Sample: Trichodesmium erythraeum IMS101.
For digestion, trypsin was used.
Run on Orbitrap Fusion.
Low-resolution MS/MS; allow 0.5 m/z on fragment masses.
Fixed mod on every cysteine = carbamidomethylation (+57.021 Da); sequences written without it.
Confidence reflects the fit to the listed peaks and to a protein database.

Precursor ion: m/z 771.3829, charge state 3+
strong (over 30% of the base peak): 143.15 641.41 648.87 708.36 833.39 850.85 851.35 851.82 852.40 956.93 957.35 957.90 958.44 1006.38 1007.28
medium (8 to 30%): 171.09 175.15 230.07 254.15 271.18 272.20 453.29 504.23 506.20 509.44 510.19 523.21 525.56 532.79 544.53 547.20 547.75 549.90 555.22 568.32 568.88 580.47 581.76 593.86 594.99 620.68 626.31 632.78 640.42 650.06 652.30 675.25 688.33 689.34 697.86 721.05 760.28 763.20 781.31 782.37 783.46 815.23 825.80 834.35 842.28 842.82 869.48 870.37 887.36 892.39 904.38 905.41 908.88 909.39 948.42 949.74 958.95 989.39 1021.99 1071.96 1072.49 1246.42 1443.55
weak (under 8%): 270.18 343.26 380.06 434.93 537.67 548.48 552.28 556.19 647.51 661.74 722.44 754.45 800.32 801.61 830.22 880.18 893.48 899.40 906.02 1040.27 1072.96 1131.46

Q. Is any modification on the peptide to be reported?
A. No reportable modification.

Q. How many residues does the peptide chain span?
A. The peptide has 22 residues.

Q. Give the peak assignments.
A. 175.15 (y1 +R); 547.20 (y5); 675.25 (y6 +Q); 833.39 (y8 +GT); 904.38 (y9 +A); 509.44 (y10++ +L); 1131.46 (y11 +N); 1443.55 (y14 +PTN); 722.44 (y14++); 800.32 (y15++ +R); 850.85 (y16++ +T); 908.88 (y17++ +D); 957.35 (y18++ +P); 1071.96 (y20++ +TQ); 171.09 (b2 +GI); 272.20 (b3 +T); 869.48 (b8); 271.18 (y2-H2O); 887.36 (y9-NH3); 899.40 (y17-H2O++); 254.15 (b3-H2O); 852.40 (b8-NH3); 143.15 (a2); 834.35 (y8 isotope); 905.41 (y9 isotope)

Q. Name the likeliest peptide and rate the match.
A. GITQPDTRPTNNLAGTQGNSNR
Certainty: 99%

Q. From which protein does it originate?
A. Uncharacterized protein (Tery_2104, Q113I4), residues 22 to 43.